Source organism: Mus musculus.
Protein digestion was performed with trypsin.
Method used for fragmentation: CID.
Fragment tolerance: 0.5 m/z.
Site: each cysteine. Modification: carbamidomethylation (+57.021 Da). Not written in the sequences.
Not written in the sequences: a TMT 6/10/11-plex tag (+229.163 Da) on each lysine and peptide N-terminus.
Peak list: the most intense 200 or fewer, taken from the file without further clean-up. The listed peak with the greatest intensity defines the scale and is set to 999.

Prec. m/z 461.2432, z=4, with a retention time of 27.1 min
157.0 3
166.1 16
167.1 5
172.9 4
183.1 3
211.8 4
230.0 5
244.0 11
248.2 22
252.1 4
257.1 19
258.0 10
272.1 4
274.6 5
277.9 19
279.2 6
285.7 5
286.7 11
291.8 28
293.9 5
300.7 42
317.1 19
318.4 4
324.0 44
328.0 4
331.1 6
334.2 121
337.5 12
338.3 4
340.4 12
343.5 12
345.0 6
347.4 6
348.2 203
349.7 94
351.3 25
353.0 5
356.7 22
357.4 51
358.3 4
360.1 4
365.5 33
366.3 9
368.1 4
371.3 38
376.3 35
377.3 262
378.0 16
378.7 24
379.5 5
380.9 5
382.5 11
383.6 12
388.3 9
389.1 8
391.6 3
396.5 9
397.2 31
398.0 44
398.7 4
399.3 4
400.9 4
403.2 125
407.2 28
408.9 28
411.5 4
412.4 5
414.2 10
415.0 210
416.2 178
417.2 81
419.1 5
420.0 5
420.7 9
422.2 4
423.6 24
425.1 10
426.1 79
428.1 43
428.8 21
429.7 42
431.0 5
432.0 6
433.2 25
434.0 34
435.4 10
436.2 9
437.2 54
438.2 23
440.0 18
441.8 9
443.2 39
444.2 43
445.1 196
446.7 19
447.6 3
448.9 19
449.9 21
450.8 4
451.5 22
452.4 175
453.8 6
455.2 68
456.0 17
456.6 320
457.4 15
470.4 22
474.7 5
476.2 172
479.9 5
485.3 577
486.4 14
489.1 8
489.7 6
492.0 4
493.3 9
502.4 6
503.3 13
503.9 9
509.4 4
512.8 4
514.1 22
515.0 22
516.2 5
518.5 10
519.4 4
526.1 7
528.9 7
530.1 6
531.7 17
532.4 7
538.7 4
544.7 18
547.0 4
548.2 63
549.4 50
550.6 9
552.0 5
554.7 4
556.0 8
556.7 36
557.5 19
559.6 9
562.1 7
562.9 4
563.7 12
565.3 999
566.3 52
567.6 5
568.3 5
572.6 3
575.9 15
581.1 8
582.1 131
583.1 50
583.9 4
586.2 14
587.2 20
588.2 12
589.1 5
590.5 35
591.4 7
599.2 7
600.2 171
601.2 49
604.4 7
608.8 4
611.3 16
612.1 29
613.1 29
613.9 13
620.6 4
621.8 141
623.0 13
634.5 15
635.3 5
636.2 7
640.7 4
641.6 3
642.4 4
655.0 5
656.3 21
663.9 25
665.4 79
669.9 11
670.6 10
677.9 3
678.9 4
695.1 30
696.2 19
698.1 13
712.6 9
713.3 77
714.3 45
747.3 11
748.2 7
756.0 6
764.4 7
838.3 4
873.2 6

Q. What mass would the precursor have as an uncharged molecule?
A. A neutral mass of 1840.944 Da follows from (m/z − 1.00728) × 4.

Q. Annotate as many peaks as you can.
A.
mz,ion
349.7,y5++
565.3,y9++
377.3,y9+++
621.8,y10++ +L
415.0,y10+++
600.2,b4
713.3,b5 +L
582.1,b4-H2O
476.2,y12+++ or y8-H2O++
485.3,y8++ or a3
583.1,b4-H2O isotope
601.2,b4 isotope
714.3,b5 isotope

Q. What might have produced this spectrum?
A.
  SVPSLCGVDHTERR - 0.99

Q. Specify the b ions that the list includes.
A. b4 and b5.

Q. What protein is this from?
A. Protein kinase C gamma type (Prkcg, P63318), residues 145 to 158.